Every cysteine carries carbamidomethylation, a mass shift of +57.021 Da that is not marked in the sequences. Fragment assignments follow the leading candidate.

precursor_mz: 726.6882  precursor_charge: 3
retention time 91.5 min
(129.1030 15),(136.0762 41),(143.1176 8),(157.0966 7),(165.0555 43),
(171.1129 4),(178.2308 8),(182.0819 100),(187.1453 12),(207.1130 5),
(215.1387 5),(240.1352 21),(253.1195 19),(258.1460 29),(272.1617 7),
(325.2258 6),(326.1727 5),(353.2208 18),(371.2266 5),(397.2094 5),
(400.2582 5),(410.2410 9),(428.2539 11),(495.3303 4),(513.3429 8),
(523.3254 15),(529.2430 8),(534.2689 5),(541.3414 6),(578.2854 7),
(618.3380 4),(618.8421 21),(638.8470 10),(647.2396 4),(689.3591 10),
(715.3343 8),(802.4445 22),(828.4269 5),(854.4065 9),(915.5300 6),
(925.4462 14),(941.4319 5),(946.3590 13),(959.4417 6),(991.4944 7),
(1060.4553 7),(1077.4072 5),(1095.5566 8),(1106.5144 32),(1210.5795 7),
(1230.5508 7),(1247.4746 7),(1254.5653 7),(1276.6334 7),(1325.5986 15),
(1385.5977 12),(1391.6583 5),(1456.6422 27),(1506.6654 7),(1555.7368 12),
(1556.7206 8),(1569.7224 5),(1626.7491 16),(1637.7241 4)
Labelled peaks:
182.08 y1
253.12 y2
578.29 y5
715.33 y6
828.43 y7
991.49 y8
1106.51 y9
1276.63 y11
1391.66 y12
1506.67 y13
1637.72 y14
157.10 b2
258.15 b3
371.23 b4
428.25 b5
541.34 b6
959.44 b10
240.14 b3-H2O
353.22 b4-H2O
410.24 b5-H2O
523.33 b6-H2O
941.43 b10-H2O
129.10 a2
400.26 a5
513.34 a6
143.12 int IG-CO
171.11 int IG
187.15 int TI-CO
215.14 int TI
272.16 int TIG
326.17 int PDL
397.21 int PDLA
529.24 int DYLH
136.08 Y immonium
Call: GVTIGIMDDGIDYLHPDLAY [0.99]
Monoisotopic mass: 2177.0351 Da | Backbone bonds with an ion: 16 of 19 | Termini: one end was not made by the enzyme

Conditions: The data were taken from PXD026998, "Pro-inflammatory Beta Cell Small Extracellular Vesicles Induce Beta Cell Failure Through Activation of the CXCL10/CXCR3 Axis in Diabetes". Source species: Mus musculus. Sample conditions: strain: MIN6; material: small extracellular vesicles from beta cells. Protease used: trypsin. Tandem mass spectra were obtained on Orbitrap Fusion Lumos by means of HCD fragmentation.